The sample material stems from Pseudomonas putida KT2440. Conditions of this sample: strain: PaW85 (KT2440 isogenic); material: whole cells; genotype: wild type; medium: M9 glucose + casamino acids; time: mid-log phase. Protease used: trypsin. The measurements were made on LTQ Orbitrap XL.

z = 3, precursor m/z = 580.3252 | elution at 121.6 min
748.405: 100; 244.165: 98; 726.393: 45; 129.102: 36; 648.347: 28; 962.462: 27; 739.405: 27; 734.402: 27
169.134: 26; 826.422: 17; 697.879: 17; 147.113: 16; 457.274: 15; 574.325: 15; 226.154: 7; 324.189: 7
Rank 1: RMQLPAELRAEVTPK [0.90]
PTMs: none
Elemental formula: C75H131N23O22S
Share of listed intensity explained: 74%
Backbone bonds with an ion: 5 of 14
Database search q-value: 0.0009
Protein: ATP-dependent protease ATPase subunit HslU (hslU, Q88D27)
Residues: 36-50
Protein's organism: Pseudomonas putida
Observed mass: 1737.954 Da
Assigned peaks: y1-H2O = 129.102, y1 = 147.113, y2-H2O = 226.154, y2 = 244.165, y8++ = 457.274, precursor-H2O+++ = 574.325, b11++ = 648.347, b12++ = 697.879, b13-H2O++ = 739.405, b13++ = 748.405, b7 = 826.422